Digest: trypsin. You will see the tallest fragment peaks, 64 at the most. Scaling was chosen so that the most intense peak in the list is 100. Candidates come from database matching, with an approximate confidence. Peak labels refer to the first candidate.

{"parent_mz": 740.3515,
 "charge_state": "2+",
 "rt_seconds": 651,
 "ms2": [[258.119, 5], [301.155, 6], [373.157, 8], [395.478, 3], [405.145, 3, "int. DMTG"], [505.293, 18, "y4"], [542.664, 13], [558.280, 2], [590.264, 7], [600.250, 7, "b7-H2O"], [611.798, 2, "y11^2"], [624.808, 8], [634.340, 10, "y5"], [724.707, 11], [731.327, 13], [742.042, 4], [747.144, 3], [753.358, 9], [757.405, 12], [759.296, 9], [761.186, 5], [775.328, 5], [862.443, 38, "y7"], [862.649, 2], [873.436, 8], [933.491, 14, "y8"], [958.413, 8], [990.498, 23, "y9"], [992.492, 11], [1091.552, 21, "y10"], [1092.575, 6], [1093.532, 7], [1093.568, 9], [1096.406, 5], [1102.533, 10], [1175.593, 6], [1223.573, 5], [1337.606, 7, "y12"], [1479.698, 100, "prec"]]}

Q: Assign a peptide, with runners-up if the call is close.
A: AADMTGADIEAMKR
Estimated confidence: secure